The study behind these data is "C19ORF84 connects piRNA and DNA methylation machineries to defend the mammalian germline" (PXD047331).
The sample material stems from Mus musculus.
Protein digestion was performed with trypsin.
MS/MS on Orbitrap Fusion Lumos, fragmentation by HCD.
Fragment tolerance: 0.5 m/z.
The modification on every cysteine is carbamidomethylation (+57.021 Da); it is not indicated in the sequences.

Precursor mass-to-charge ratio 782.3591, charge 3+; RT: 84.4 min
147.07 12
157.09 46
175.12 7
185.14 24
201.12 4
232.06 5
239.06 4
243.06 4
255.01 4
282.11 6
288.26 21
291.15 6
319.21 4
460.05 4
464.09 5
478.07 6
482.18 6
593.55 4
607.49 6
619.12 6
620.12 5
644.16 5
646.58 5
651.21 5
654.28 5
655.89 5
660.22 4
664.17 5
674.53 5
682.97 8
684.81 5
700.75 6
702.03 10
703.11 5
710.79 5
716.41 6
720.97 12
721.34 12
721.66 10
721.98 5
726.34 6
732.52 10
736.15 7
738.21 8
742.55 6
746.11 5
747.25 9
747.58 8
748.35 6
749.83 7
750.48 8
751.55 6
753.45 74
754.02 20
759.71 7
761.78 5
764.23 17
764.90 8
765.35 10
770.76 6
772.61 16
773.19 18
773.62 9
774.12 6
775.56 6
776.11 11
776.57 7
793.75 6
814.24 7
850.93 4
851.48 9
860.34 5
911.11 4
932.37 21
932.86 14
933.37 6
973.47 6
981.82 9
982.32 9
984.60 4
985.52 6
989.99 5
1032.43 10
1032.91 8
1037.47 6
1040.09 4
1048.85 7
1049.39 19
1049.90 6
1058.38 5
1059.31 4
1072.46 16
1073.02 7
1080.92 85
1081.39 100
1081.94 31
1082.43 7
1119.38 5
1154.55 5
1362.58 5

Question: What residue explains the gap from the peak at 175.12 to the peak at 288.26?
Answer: Gap of 113.14 observed, consistent with residue mass 113.08 for leucine or isoleucine (L/I).

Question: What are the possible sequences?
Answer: SPPTVYNSPTDKEDYM[Oxidation]TDLR 99%

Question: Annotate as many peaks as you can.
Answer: 157.09 a2 or y1-H2O; 175.12 y1; 185.14 b2; 282.11 b3; 288.26 y2; 482.18 b5; 702.03 y11++; 721.34 y18+++; 750.48 y12++; 753.45 y19+++; 814.24 y6; 850.93 y14++; 932.37 y15++; 982.32 y16++; 1032.43 y17++; 1058.38 y8; 1059.31 y8 13C; 1072.46 y18-NH3++ or y18-H2O++; 1081.39 y18++

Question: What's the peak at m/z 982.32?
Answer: The peak at m/z 982.32 belongs to y16++, i.e. the last 16 residues (VYNSPTDKEDYMTDLR), charge 2+.